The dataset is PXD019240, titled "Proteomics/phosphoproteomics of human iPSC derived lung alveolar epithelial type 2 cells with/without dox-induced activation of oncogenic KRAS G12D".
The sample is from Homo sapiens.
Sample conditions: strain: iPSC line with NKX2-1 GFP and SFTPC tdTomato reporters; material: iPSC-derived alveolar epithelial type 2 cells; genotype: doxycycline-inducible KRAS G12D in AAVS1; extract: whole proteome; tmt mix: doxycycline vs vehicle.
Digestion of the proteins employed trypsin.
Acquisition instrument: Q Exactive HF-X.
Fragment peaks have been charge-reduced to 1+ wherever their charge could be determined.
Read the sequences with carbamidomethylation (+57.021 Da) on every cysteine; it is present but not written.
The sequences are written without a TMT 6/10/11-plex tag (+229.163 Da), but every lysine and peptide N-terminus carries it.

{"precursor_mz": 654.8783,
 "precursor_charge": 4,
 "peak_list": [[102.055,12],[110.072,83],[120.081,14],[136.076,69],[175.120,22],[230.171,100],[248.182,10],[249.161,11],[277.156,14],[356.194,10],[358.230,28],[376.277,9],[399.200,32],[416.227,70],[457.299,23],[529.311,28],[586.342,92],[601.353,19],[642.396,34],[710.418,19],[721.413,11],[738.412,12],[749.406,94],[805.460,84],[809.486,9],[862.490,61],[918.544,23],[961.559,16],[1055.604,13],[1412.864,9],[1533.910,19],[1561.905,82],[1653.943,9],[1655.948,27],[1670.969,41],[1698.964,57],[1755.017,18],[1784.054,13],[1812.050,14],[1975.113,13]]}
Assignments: 102.06 -> Imm-E; 110.07 -> Imm-H; 136.08 -> Imm-Y; 175.12 -> y(1)+; 230.17 -> tag ion; 249.16 -> internal YL-CO; 277.16 -> internal YL; 358.23 -> b(1)+; 399.20 -> y(4)-NH3+; 416.23 -> y(4)+; 457.30 -> b(2)+; 529.31 -> y(5)+; 586.34 -> b(3)+; 601.35 -> internal NEK; 642.40 -> y(6)+; 721.41 -> a(4)+; 738.41 -> internal NEKH; 749.41 -> b(4)+; 805.46 -> y(7)+; 862.49 -> b(5)+; 918.54 -> y(8)+; 961.56 -> b(6)+; 1055.60 -> y(9)+; 1412.86 -> y(10)+; 1533.91 -> a(9)+; 1561.91 -> b(9)+; 1655.95 -> y(12)+; 1670.97 -> a(10)+; 1698.96 -> b(10)+; 1755.02 -> y(13)+; 1784.05 -> a(11)+; 1812.05 -> b(11)+; 1975.11 -> b(12)+
Match: QVEYLVNEKHIYLLPSGR, 0.99
Theoretical neutral mass: 2615.4841 Da | Bonds covered: 14 of 17 | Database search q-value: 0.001 | From protein: Aspartate aminotransferase, cytoplasmic (GOT1, P17174) | Organism: Homo sapiens | Observed mass: 2615.484 Da | Residues whose order the peaks leave open: N7-E8, P15-G17